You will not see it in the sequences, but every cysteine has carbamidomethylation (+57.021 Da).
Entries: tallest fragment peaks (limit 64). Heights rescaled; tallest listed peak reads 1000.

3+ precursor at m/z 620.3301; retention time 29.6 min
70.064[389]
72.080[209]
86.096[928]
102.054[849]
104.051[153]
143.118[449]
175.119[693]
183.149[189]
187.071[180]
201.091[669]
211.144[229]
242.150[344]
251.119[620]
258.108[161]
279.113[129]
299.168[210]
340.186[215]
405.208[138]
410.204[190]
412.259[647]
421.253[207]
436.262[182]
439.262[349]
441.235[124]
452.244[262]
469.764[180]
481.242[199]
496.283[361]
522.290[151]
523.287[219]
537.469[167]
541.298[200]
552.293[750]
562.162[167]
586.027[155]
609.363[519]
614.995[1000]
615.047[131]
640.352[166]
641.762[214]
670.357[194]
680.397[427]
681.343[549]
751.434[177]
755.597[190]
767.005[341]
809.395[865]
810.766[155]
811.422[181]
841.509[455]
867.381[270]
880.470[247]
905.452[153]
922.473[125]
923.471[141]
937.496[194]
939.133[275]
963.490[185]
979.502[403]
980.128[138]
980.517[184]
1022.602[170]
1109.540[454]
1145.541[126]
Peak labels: [(175.119, "y1"), (421.253, "y3"), (552.293, "y4"), (681.343, "y5"), (809.395, "y6"), (405.208, "y6++"), (922.473, "y7"), (979.502, "y8"), (211.144, "b2"), (340.186, "b3"), (439.262, "b4"), (496.283, "b5"), (609.363, "b6"), (680.397, "b7"), (751.434, "b8"), (880.470, "b9"), (937.496, "b10"), (905.452, "y7-NH3"), (481.242, "y8-H2O++"), (183.149, "a2"), (187.071, "int(EG)"), (242.150, "int(LQ)"), (258.108, "int(QE)"), (299.168, "int(GLQ)"), (70.064, "immonium P"), (72.080, "immonium V"), (86.096, "immonium L/I"), (102.054, "immonium E"), (104.051, "immonium M"), (923.471, "y7 isotope")]
Ranked matches: {"PIEVGIAAEGLQEMFVR": "99%"}
Mods: none
Chemical formula: C83H135N21O25S
Precursor error: +1.4 ppm
Matched intensity: 53%
Backbone bonds with an ion: 14 of 16
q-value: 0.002
Precursor neutral mass: 1857.968 Da
Order not shown by the fragments: P1-I2, F15-V16

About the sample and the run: Digestion enzyme: trypsin. Fragmentation was done with CID.